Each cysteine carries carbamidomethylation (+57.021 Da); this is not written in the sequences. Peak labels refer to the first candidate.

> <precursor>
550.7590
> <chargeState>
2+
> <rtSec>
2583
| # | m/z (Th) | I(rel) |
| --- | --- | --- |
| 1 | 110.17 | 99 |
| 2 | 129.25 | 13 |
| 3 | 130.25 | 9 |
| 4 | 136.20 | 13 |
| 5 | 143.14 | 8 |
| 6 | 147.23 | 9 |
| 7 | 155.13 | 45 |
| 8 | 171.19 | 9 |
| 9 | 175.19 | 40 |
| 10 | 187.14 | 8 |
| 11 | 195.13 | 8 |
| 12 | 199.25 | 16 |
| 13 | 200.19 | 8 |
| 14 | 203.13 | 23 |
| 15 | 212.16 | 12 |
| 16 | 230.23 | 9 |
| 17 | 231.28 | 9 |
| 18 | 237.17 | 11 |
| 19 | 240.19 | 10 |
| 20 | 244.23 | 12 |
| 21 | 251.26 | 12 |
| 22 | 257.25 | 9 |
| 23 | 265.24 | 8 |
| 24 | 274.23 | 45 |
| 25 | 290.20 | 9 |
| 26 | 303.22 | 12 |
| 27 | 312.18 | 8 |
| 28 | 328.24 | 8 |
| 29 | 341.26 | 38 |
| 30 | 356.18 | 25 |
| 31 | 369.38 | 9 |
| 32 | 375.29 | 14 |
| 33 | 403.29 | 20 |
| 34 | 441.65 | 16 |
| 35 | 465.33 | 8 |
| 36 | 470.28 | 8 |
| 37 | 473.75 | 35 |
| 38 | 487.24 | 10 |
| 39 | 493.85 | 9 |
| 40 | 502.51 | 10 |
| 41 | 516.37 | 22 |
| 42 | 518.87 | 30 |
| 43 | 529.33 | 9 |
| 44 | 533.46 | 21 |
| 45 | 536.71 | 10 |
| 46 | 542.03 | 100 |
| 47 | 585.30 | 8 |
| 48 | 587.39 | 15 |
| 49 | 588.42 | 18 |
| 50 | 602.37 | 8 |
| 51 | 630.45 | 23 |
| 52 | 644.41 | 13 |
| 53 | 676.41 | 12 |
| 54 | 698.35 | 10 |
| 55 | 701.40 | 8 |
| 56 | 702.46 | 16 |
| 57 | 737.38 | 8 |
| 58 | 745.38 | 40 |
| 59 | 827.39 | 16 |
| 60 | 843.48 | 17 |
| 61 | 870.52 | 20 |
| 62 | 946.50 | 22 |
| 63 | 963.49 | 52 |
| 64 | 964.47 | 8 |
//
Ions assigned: [(175.19, "y1"), (274.23, "y2"), (403.29, "y3"), (516.37, "y4"), (630.45, "y5"), (745.38, "y6"), (963.49, "y7"), (356.18, "b2"), (585.30, "b4"), (698.35, "b5"), (827.39, "b6"), (257.25, "y2-17"), (946.50, "y7-17"), (328.24, "a2"), (542.03, "precursor-18^2"), (964.47, "y7+i")]
Candidates:
#1 HW[Dioxidation]DNIEVR (fairly high, 90%)
Calculated mass: 1099.5047 Da
Error: -1.1 ppm
Intensity explained: 38%
Precursor neutral mass: 1099.503 Da

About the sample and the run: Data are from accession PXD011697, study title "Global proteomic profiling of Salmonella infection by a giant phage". Sample conditions: organism: Salmonella enterica serovar Typhimurium; material: cells; medium: M9CA medium with glucose. Digestion of the proteins employed trypsin. The data come from Orbitrap Fusion Lumos. Fragment tolerance: 0.5 m/z.